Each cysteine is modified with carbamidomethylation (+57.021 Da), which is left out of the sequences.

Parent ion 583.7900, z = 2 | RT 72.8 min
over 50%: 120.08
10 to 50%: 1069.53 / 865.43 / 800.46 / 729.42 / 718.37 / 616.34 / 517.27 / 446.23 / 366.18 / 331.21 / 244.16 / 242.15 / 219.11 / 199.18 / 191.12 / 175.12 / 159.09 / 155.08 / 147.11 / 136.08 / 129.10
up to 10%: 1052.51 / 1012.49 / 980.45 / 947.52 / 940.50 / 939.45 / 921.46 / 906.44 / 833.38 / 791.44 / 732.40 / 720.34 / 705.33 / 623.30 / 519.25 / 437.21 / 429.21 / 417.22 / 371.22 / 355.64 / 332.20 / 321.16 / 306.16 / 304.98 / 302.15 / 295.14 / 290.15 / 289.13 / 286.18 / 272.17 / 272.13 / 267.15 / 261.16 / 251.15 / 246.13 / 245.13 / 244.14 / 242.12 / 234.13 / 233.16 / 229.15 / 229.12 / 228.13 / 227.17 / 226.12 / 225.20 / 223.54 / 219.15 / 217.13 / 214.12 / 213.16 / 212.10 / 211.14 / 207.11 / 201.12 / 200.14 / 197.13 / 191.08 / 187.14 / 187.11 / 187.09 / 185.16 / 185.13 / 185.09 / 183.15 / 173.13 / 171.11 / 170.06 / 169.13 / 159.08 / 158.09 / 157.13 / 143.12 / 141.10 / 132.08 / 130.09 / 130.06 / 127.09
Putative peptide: PGFFGMLQNR
Estimated probability: 99%
Molecular formula: C53H79N15O13S; Monoisotopic mass: 1165.5702 Da; Precursor mass error: -4.1 ppm; Intensity explained: 29%; Cleavages seen: 6 of 9; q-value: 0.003; Taxon: Mus musculus; Observed mass: 1165.565 Da; Order not fixed by the main ion series: G5-L7, Q8-N9
Fragment ions: immonium F 120.08 | a2 127.09 | b2 155.08 | y1-NH3 158.09 | y1 175.12 | y2-NH3 272.13 | b3 302.15 | y3 417.22 | y6 718.37 | y7 865.43 | y8 1012.49 | y9-NH3 1052.51 | y9 1069.53

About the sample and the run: This one is from Mus musculus. The sample: material: male germ cells; fraction: fraction 5. Cleaved with trypsin. Instrument: Q Exactive HF; fragmentation: HCD.